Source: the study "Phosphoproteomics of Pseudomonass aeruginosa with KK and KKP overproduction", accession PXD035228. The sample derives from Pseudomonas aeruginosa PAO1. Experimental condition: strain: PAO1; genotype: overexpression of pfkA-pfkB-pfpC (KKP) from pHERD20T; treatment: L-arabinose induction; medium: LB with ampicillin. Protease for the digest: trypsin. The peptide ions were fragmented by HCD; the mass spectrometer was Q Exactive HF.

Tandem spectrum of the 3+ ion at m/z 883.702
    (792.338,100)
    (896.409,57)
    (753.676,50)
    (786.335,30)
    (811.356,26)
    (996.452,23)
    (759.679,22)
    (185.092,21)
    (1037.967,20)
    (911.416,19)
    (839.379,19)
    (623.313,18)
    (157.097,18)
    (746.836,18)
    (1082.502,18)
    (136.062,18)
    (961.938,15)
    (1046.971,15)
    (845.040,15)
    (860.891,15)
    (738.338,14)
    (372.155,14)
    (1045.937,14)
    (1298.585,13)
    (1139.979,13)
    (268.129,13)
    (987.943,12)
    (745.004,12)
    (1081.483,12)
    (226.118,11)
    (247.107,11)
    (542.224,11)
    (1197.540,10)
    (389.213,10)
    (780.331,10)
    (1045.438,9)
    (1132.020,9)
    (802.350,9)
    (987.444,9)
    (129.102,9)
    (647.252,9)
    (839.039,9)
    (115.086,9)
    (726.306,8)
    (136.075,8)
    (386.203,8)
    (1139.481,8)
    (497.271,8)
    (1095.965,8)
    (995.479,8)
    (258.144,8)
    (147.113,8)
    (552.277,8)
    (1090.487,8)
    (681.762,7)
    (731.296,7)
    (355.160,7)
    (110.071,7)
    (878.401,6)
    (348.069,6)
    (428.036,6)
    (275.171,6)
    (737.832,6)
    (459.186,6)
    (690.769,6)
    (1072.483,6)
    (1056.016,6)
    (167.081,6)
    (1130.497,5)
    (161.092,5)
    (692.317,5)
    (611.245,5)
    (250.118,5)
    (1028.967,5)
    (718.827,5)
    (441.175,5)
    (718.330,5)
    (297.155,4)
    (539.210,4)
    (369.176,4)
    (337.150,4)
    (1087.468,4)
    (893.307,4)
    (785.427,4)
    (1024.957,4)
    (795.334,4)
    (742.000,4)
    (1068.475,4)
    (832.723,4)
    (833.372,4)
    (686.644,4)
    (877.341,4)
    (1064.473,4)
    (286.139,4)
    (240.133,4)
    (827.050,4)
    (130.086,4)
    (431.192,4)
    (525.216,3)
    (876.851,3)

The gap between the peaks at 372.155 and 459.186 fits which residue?
The separation is 87.031, consistent with serine (S) at residue mass 87.032.

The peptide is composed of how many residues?
24 residues.

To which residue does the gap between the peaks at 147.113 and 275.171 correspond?
With a residue mass of 128.059, glutamine (Q) matches the gap of 128.058.

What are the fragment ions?
147.113 (y1); 275.171 (y2); 389.213 (y3); 552.277 (y4); 623.313 (y5); 738.338 (y6); 896.409 (y8); 995.479 (y9); 1082.502 (y10); 1197.540 (y11); 1298.585 (y12); 718.330 (y13²⁺); 746.836 (y14²⁺); 811.356 (y15²⁺); 860.891 (y16²⁺); 911.416 (y17²⁺); 961.938 (y18²⁺); 1045.438 (y19²⁺); 1095.965 (y20²⁺); 1139.481 (y21²⁺); 792.338 (y22³⁺); 372.155 (b3); 459.186 (b4); 129.102 (y1-H2O); 130.086 (y1-NH3); 258.144 (y2-NH3); 268.129 (y4-NH3²⁺); 878.401 (y8-H2O); 737.832 (y14-H2O²⁺); 802.350 (y15-H2O²⁺); 996.452 (y19-H3PO4²⁺); 1046.971 (y20-H3PO4²⁺); 1090.487 (y21-H3PO4²⁺); 441.175 (b4-H2O); 542.224 (b5-H2O); 247.107 (a2); 431.192 (a4); 157.097 (VG internal); 167.081 (PS-H2O internal); 185.092 (PS internal); 286.139 (PST internal); 110.071 (imm(H)); 136.075 (imm(Y)); 718.827 (y13²⁺ M+1); 1045.937 (y19²⁺ M+1); 1139.979 (y21²⁺ M+1)

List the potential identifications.
[-17.0265]-QYPSTS[+79.9663]TTVEGHTDSVGTDAYNQK
Estimated confidence: very likely, 90%
Lower-ranked matches: [-17.0265]-QYPSTST[+79.9663]TVEGHTDSVGTDAYNQK (long shot, 5%)
The site of the modification is ambiguous.